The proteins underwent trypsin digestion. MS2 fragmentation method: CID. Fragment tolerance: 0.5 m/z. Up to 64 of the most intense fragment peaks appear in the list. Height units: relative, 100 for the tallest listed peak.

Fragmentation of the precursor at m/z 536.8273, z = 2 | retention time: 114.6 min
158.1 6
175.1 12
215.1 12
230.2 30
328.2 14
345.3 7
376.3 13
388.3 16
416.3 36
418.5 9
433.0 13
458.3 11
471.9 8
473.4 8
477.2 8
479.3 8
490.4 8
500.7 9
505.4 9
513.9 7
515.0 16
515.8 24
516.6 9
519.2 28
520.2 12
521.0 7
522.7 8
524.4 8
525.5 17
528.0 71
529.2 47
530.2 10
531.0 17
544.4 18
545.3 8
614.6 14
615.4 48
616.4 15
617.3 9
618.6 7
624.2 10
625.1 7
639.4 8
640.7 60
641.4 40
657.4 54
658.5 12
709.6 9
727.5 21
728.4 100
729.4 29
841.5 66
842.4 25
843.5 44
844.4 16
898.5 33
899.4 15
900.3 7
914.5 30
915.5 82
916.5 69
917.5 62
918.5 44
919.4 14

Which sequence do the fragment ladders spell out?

Precursor record: m/z 536.8273 | charge 2+ | neutral mass 1071.640 Da.

Series: y; read from: C-terminus; start: water plus a proton (19.018):
y1 175.1: +156.1 = R
y3 345.3: +170.2 = possibly A + V, or G + L/I
y4 458.3: +113.0 = L/I
y6 657.4: +199.1 = possibly A + Q
End of the y ladder to MH+: 415.2 = W with the terminal +229.16

The b series is read from the N-terminus and starts from a proton (1.007):
b1 416.3: +415.3 = W with the terminal +229.16
b2 544.4: +128.1 = Q
b3 615.4: +71.0 = A
b4 728.4: +113.0 = L/I
b5 841.5: +113.1 = L/I
b6 898.5: +57.0 = G
From the end of the b ladder to the whole peptide (MH+, less water): 156.1 = R

The peptide assignment is (tmt)-WQALLGR, for which the calculated mass is 1071.639 Da. The ladders do not distinguish L from I.

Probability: 99%
Fragment assignments: 175.1: y1, 345.3: y3, 458.3: y4, 230.2: y4++, 657.4: y6, 416.3: b1, 544.4: b2, 615.4: b3, 728.4: b4, 841.5: b5, 898.5: b6, 158.1: y1-NH3, 215.1: y2-NH3, 639.4: y6-H2O, 388.3: a1, 528.0: prec-H2O++, 545.3: b2 isotope, 616.4: b3 isotope, 658.5: y6 isotope, 729.4: b4 isotope, 842.4: b5 isotope, 899.4: b6 isotope